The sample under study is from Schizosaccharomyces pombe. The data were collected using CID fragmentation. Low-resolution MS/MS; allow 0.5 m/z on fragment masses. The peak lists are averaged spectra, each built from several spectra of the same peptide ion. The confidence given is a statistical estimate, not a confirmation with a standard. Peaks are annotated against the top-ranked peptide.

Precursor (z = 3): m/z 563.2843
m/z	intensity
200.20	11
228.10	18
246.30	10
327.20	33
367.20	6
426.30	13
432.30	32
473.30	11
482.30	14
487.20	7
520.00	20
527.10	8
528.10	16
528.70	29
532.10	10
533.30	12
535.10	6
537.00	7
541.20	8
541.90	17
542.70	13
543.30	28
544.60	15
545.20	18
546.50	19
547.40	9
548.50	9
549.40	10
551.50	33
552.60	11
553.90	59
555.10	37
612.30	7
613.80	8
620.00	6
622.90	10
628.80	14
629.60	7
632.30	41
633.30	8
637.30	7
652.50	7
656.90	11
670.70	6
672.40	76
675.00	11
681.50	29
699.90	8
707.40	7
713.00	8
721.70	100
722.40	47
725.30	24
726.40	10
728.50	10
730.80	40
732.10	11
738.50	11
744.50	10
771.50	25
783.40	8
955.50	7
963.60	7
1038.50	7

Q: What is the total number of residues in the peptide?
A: 16 residues long.

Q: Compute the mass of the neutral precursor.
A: In daltons, 1686.831, from (m/z − 1.00728) × 3.

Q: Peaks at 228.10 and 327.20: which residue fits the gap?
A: Gap 99.10: valine (V), residue mass 99.07.

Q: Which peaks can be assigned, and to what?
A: y2 +VK at 246.30, y4 +GE at 432.30, y6 +AE at 632.30, y7++ +T at 367.20, y9 +DD at 963.60, y9++ at 482.30, y13++ at 681.50, y14++ +V at 730.80, b2 +NL at 228.10, b3 +V at 327.20, b4 +V at 426.30, b6 +EG at 612.30, b7 +I at 725.30, b9 +DD at 955.50, b10++ +T at 528.70, b12++ +AE at 628.80, b14++ +GE at 721.70, b15++ +V at 771.50, y5-H2O at 543.30, y9-H2O++ at 473.30, y12-H2O++ at 622.90, y13-H2O++ at 672.40, b7-H2O at 707.40, b10-H2O at 1038.50, b10-H2O++ at 520.00, b12-H2O++ at 620.00, b14-H2O++ at 713.00, a2 at 200.20, y6 M+1 at 633.30, b7 M+1 at 726.40

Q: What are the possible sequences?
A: NLVVEGIDDTAEGEVK (0.99)